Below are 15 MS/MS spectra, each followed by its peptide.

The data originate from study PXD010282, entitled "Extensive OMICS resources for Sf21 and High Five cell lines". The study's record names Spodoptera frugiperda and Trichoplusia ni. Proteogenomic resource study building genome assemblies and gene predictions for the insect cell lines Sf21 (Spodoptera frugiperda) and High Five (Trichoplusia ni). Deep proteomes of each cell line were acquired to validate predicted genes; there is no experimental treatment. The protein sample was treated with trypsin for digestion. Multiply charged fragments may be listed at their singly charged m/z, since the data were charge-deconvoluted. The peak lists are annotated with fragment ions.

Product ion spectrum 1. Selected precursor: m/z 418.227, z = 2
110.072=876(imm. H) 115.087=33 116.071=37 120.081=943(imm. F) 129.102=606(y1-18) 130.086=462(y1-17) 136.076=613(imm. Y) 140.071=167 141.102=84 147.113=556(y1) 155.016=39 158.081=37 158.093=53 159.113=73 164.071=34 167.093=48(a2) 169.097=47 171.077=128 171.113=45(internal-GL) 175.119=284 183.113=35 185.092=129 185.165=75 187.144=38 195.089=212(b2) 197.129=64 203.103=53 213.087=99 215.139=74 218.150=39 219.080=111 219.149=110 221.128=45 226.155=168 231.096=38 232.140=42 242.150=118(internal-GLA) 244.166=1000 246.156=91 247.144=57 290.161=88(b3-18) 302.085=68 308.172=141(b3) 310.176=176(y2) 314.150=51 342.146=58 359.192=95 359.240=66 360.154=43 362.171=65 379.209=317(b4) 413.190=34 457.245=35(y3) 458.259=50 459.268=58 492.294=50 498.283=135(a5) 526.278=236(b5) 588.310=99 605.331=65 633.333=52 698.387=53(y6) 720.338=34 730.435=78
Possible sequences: {"HGLAFYK": "secure, 98%"}
Chemical formula: C41H58N10O9 | Theoretical neutral mass: 834.4388 Da | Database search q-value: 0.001 | Measured neutral mass: 834.439 Da

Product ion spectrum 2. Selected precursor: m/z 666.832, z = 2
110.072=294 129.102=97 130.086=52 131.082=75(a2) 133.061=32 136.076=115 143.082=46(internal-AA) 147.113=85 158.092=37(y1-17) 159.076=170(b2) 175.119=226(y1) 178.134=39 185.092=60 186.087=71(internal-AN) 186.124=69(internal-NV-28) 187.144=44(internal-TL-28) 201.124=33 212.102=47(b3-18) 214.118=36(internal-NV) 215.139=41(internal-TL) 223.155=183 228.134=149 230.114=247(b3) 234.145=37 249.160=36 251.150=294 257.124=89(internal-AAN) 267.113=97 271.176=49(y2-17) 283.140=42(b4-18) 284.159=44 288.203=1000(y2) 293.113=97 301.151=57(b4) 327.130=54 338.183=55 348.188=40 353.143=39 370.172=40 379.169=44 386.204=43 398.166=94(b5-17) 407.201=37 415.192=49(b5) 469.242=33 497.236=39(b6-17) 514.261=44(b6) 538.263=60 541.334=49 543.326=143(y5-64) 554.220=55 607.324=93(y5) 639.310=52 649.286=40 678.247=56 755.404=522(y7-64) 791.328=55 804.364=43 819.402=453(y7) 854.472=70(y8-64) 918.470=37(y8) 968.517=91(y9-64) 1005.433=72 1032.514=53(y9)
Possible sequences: {"SAAANVPDAM(ox)TLR": "secure, 99%"}
Chemical formula: C54H93N17O20S | Theoretical neutral mass: 1331.6503 Da | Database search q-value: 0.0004 | Measured neutral mass: 1331.649 Da

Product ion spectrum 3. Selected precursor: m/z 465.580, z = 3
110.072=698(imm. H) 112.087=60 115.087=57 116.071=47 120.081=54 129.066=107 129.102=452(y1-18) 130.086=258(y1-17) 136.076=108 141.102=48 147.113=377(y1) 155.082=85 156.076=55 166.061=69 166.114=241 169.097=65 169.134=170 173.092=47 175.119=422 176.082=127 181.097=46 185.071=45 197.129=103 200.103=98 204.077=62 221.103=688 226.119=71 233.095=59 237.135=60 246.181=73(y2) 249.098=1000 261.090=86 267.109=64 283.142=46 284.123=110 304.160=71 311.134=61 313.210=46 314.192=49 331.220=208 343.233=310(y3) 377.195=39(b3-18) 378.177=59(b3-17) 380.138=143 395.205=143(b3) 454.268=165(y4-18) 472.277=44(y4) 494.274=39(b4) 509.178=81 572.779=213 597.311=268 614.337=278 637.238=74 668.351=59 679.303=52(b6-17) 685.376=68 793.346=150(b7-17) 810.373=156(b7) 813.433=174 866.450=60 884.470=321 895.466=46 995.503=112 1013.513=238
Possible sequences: {"KEHVSDNIEPVK": "secure, 99%"}
Chemical formula: C60H99N17O21 | Theoretical neutral mass: 1393.7201 Da | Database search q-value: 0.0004 | Measured neutral mass: 1393.718 Da

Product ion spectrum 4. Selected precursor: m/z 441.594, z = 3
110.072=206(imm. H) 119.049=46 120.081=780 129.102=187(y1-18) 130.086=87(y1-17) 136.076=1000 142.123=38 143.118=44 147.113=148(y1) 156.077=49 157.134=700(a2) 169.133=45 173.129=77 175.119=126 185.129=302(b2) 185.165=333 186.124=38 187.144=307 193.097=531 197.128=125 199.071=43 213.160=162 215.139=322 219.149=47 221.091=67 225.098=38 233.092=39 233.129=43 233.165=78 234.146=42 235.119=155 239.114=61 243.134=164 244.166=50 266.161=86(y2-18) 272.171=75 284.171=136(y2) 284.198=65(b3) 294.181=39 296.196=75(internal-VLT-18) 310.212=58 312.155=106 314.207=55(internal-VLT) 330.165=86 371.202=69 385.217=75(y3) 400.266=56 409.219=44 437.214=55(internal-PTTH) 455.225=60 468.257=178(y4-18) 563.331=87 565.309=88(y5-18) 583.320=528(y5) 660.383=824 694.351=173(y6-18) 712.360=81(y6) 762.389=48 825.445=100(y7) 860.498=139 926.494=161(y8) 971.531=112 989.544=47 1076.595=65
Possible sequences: {"ALVLTLEPTTHK": "secure, 99%"}
Chemical formula: C60H103N15O18 | Theoretical neutral mass: 1321.7606 Da | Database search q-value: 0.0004 | Measured neutral mass: 1321.760 Da

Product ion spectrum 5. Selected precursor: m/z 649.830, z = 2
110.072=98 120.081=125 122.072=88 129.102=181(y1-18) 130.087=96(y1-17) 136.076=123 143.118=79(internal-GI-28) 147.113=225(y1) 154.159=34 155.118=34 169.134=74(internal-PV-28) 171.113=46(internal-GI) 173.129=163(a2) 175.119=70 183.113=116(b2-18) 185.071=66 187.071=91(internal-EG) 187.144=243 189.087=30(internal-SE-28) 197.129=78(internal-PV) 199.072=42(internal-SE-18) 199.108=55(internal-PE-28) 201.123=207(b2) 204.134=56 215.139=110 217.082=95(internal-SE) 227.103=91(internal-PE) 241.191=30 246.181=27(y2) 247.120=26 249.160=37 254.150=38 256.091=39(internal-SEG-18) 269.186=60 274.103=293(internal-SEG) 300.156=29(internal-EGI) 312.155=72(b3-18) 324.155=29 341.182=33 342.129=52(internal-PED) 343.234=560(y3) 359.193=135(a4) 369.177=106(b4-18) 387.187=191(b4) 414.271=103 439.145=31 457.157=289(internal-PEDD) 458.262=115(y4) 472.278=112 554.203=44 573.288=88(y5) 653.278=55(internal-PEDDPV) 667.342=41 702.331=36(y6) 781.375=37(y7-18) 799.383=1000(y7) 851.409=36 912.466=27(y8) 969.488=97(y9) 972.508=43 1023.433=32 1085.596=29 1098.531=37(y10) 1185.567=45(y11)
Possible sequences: {"LSEGIPEDDPVK": "secure, 99%"}
Chemical formula: C56H91N13O22 | Theoretical neutral mass: 1297.6402 Da | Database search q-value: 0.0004 | Measured neutral mass: 1297.645 Da

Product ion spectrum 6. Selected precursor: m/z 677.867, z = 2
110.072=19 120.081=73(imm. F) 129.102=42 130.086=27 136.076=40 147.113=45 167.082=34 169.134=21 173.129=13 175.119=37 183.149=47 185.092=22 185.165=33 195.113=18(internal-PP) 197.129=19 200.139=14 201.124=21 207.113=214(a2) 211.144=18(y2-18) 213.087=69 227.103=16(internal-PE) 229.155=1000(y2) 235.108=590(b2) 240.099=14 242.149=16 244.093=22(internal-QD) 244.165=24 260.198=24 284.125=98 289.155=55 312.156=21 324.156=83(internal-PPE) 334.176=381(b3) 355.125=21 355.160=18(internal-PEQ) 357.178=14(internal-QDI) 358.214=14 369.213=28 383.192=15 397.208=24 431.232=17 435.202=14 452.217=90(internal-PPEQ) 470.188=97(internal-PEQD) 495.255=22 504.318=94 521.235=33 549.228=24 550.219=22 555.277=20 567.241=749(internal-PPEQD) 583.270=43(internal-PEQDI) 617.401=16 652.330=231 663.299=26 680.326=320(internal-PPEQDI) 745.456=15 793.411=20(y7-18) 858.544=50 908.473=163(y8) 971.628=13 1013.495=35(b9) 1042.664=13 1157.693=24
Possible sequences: {"SFVIPPEQDIPI": "probable, 90%"}
Chemical formula: C64H99N13O19 | Theoretical neutral mass: 1353.7180 Da | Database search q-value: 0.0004 | Measured neutral mass: 1353.719 Da

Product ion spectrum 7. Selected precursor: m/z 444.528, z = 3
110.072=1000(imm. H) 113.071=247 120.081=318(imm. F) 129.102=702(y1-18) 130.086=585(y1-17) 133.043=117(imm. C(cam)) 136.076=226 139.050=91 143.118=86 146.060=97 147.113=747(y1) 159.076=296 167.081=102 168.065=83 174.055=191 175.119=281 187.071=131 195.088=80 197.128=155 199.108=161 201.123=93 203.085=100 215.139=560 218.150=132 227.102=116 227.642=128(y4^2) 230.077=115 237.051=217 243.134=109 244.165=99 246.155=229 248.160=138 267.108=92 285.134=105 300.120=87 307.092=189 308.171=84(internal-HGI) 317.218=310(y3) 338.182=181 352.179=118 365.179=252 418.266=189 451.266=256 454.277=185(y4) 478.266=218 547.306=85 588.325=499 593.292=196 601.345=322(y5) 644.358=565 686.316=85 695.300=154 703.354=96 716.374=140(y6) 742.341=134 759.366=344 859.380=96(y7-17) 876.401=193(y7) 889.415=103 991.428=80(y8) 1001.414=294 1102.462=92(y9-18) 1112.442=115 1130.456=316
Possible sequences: {"NPEDC(cam)DFHGIK": "secure, 99%"}
Chemical formula: C56H82N16O20S | Theoretical neutral mass: 1330.5612 Da | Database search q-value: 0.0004 | Measured neutral mass: 1330.562 Da

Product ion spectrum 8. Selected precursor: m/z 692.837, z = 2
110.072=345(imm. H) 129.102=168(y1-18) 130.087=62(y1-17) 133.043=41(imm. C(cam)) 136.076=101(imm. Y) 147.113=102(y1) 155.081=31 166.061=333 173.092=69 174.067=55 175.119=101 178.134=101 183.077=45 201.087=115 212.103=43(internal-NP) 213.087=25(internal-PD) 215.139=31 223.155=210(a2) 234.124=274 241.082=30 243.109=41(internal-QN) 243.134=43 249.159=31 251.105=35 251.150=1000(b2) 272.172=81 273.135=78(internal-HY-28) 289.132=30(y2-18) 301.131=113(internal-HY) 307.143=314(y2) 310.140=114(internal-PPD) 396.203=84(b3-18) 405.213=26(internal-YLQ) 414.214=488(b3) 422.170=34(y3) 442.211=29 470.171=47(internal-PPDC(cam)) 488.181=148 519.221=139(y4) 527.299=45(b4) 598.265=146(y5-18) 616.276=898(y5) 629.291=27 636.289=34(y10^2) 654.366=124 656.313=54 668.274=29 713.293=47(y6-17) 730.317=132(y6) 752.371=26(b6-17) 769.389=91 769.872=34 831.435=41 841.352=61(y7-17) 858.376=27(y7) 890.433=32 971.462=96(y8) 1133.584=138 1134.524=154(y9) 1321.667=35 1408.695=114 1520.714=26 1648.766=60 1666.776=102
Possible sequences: {"LHYLQNPPDC(cam)K": "secure, 99%"}
Chemical formula: C61H93N17O18S | Theoretical neutral mass: 1383.6605 Da | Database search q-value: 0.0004 | Measured neutral mass: 1383.659 Da

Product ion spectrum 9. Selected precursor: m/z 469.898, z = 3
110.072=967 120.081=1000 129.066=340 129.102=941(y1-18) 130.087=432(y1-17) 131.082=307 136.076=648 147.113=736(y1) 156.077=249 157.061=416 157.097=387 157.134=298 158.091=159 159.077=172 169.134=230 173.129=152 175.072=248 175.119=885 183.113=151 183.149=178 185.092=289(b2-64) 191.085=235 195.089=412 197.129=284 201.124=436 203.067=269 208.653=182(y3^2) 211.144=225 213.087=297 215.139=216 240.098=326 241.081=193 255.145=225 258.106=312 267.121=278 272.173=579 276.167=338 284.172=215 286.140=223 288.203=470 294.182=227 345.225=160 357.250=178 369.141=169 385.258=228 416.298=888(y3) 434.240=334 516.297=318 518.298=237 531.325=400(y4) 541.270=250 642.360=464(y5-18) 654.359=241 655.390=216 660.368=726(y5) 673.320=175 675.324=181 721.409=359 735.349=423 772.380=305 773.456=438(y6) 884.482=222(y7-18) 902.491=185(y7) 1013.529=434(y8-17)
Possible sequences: {"M(ox)TEQELEDLRK": "secure, 99%"}
Chemical formula: C57H98N16O23S | Theoretical neutral mass: 1406.6711 Da | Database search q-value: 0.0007 | Measured neutral mass: 1406.672 Da

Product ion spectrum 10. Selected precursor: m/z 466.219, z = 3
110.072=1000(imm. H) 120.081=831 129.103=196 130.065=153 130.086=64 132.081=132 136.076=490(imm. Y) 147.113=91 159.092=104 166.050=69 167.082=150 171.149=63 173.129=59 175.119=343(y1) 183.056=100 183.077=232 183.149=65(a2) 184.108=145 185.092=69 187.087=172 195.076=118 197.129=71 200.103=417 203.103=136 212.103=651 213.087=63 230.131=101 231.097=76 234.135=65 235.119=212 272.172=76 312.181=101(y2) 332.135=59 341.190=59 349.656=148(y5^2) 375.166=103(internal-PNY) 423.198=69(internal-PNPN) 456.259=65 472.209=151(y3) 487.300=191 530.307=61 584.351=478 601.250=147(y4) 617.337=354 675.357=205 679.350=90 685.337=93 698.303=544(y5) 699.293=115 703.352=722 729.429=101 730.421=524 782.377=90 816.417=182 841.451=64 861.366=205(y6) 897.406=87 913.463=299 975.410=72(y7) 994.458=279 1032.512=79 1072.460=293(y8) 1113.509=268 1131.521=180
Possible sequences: {"IPNPNYPEC(cam)HR": "secure, 99%"}
Chemical formula: C60H89N19O18S | Theoretical neutral mass: 1395.6354 Da | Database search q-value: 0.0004 | Measured neutral mass: 1395.635 Da

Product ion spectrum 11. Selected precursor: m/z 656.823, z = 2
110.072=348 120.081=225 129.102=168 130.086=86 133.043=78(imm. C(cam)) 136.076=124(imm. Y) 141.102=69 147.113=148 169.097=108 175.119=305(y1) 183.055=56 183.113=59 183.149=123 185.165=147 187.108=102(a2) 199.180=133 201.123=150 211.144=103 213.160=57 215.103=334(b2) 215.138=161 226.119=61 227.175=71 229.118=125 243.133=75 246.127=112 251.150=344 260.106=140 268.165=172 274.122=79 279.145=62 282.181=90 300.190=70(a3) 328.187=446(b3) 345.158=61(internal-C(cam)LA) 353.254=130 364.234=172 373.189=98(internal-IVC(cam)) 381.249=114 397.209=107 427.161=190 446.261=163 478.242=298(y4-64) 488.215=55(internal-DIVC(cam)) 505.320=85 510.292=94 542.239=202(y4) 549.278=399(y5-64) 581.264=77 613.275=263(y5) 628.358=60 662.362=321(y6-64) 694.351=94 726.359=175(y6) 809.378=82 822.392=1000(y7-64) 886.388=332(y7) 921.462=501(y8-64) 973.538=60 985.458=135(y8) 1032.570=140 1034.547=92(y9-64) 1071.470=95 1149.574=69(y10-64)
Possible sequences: {"VDIVC(cam)LAGYM(ox)R": "secure, 99%"}
Chemical formula: C56H93N15O17S2 | Theoretical neutral mass: 1311.6315 Da | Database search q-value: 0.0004 | Measured neutral mass: 1311.631 Da

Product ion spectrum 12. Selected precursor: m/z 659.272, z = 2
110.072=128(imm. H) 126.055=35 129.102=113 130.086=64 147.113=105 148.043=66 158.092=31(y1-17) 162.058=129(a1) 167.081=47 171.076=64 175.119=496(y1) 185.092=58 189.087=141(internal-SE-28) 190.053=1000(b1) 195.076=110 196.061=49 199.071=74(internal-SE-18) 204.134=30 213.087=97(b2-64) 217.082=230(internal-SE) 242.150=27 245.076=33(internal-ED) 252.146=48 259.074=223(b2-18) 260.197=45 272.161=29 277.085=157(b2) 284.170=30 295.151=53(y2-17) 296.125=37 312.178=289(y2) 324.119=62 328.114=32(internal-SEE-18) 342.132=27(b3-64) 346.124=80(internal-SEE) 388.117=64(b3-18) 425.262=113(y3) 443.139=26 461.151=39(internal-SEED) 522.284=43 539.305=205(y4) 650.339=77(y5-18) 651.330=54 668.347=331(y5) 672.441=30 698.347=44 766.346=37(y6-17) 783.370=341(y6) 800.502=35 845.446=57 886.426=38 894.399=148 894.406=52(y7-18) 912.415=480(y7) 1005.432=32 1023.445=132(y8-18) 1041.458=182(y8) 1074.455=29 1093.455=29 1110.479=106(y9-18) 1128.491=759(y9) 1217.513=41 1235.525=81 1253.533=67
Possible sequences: {"(ac)-M(ox)SEEDENLHR": "secure, 99%"}
Chemical formula: C51H80N16O23S | Theoretical neutral mass: 1316.5303 Da | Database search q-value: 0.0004 | Measured neutral mass: 1316.529 Da

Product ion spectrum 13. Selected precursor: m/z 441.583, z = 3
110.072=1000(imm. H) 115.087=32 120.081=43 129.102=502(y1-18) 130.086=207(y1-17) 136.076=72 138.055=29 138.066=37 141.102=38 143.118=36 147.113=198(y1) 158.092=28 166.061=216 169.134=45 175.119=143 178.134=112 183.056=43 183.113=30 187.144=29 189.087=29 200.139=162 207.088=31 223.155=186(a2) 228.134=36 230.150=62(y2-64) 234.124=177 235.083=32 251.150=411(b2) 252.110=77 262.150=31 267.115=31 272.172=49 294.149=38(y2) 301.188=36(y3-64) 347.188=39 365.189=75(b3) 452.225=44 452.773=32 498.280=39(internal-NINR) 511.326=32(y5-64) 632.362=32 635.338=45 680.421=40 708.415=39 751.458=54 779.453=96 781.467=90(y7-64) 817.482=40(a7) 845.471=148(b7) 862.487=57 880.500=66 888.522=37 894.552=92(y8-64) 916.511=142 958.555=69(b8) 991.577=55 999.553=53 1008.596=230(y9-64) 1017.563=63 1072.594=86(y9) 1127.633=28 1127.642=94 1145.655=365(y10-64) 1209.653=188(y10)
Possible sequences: {"LHNINRPLAM(ox)K": "probable, 95%"}
Chemical formula: C57H99N19O15S | Theoretical neutral mass: 1321.7289 Da | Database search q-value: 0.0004 | Measured neutral mass: 1321.727 Da

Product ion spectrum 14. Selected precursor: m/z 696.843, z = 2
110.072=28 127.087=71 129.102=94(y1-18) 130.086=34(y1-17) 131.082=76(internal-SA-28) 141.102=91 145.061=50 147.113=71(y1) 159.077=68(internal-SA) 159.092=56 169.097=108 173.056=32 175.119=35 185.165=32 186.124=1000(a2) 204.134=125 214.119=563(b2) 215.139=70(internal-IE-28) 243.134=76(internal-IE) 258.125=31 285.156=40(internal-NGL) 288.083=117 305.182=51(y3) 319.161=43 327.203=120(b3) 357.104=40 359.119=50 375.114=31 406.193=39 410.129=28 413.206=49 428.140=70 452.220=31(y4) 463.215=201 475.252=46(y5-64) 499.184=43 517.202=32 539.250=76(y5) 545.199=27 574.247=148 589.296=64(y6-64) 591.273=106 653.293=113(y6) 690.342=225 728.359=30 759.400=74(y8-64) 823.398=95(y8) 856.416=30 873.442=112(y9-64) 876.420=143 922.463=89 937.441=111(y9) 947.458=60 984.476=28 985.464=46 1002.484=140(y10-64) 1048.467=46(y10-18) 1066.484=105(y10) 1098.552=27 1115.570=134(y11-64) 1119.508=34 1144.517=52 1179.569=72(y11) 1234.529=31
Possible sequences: {"NVIENGLNSM(ox)SAK": "secure, 99%"}
Chemical formula: C56H97N17O22S | Theoretical neutral mass: 1391.6715 Da | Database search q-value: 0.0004 | Measured neutral mass: 1391.671 Da

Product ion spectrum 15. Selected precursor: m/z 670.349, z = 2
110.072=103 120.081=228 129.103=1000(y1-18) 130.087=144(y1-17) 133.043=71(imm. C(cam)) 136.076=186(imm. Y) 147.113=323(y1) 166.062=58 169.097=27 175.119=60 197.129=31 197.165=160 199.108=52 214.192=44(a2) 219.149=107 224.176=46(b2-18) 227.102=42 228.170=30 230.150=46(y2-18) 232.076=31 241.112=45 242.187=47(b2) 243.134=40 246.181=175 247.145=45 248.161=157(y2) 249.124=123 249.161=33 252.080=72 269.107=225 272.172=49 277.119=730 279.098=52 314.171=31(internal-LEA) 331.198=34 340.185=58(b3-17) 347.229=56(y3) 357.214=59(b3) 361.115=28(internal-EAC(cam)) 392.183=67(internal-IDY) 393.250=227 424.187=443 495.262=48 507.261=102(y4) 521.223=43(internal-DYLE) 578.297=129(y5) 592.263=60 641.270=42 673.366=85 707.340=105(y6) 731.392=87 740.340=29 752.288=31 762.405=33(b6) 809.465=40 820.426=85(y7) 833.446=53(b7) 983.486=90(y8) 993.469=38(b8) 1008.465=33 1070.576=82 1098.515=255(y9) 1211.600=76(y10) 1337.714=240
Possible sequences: {"KIDYLEAC(cam)VTK": "secure, 99%"}
Chemical formula: C59H98N14O19S | Theoretical neutral mass: 1338.6853 Da | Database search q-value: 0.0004 | Measured neutral mass: 1338.683 Da